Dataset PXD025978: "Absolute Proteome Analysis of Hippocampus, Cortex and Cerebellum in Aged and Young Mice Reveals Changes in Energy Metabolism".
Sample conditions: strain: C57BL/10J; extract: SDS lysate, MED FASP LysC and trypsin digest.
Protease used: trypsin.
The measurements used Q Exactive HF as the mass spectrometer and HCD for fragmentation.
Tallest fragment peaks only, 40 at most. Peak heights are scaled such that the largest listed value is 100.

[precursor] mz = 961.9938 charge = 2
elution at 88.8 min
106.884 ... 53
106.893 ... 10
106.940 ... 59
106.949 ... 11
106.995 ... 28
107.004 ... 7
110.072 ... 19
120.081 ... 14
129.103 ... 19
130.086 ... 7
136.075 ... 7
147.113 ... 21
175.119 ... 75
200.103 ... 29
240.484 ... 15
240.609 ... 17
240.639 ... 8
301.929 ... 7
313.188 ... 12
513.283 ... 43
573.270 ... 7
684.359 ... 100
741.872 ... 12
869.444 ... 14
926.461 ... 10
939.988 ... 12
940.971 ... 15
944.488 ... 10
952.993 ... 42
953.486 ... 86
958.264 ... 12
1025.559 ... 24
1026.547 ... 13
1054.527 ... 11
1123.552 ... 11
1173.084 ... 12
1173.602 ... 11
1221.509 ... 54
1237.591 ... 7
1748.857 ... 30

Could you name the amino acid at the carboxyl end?
R, that is, arginine.

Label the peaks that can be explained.
175.119 [y1 +R]; 869.444 [y7]; 1025.559 [y8 +R]; 513.283 [y8++]; 684.359 [y11++ +LND]; 741.872 [y12++ +D]; 926.461 [y15++ +QLQ]; 200.103 [b2 +AQ]; 313.188 [b3 +L]; 1054.527 [b9]; 1748.857 [b15]; 1123.552 [y9-NH3]; 1237.591 [y10-NH3]; 952.993 [p-H2O++]; 953.486 [p-NH3++]; 120.081 [imm. F]

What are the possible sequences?
AQLQDLNDRFASFIER (prob. 0.99)

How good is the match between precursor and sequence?
From the calculated m/z, 961.9896, an error of +4.4 ppm follows.

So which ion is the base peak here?
mz=684.359; ion=y11++; description=the last 11 residues (LNDRFASFIER), charge 2+

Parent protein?
Neurofilament light polypeptide (Nefl, P08551), residues 92 to 107.

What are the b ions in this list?
b2, b3, b9 and b15.